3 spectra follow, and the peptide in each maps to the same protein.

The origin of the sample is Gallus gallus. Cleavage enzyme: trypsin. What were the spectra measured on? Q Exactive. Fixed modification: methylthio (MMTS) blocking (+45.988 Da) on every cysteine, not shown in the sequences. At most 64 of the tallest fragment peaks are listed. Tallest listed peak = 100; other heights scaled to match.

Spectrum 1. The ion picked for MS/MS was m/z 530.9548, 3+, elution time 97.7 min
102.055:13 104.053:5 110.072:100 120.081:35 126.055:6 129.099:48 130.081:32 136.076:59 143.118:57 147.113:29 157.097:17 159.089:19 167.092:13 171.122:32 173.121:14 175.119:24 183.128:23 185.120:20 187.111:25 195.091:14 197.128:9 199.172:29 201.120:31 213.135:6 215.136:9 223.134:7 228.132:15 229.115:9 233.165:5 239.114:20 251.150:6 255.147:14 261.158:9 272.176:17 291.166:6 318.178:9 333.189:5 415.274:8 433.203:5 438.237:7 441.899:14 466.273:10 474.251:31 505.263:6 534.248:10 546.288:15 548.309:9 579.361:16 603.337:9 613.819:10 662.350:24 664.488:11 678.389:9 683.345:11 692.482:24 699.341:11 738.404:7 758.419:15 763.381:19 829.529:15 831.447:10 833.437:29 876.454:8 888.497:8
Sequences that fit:
- GLPPSLTELHLDGNK - 99%
Annotation:
- Imm-E, 102.06
- Imm-H, 110.07
- a2, 143.12
- y1, 147.11
- y2, 261.16
- y3, 318.18
- y4, 433.20
- y12+++, 441.90
- y13+++, 474.25
- y5, 546.29
- y11++, 613.82
- y12++, 662.35
- y6, 683.35
- y14-H2O++, 758.42

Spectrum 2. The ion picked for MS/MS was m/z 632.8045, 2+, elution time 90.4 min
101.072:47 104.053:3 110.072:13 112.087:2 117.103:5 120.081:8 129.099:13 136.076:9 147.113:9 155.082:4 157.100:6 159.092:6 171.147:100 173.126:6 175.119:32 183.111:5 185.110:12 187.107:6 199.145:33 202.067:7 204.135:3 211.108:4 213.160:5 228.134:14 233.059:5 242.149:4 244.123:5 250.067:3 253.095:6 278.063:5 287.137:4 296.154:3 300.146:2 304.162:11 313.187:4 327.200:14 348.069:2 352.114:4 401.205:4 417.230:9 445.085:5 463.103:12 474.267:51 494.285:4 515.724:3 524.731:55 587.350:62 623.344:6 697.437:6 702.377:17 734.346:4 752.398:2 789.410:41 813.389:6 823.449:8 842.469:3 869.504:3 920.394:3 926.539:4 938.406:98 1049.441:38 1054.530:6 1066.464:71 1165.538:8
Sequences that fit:
- VVQCSDLGLER - 99%
Annotation:
- Imm-Q, 101.07
- Imm-R-NH3, 112.09
- a2, 171.15
- y1, 175.12
- b2, 199.15
- int(VQ), 228.13
- int(QC-CO), 250.07
- int(QC), 278.06
- y2-NH3, 287.14
- y2, 304.16
- b3, 327.20
- y4, 474.27
- y9-H2O++, 524.73
- y5, 587.35
- y6, 702.38
- y7, 789.41
- y8-H2O, 920.39
- y8, 938.41
- y9-NH3, 1049.44
- y9, 1066.46
- y10, 1165.54

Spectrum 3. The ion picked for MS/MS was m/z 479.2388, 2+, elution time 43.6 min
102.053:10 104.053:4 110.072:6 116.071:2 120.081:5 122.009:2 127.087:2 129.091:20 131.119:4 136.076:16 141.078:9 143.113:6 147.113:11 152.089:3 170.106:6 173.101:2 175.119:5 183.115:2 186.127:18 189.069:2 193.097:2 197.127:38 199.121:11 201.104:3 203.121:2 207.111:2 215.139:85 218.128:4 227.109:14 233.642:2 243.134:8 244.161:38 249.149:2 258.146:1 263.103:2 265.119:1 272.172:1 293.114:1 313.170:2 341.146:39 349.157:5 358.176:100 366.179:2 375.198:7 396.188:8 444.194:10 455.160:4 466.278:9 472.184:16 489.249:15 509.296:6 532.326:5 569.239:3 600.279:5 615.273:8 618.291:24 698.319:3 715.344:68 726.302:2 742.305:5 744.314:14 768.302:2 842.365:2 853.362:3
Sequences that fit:
- ELPENMPK - 99%
Annotation:
- a1, 102.05
- Imm-M, 104.05
- y1, 147.11
- a2, 215.14
- b2, 243.13
- int(PEN), 341.15
- y6++, 358.18
- int(PENM), 472.18
- y4, 489.25
- int(PENMP), 569.24
- y5-H2O, 600.28
- y5, 618.29
- y6-NH3, 698.32
- y6, 715.34

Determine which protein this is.
Decorin (DCN, P28675).

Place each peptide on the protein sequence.
VVQCSDLGLER (62-72), ELPENMPK (141-148), GLPPSLTELHLDGNK (216-230).

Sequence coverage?
10% coverage, from 34 of 357 residues.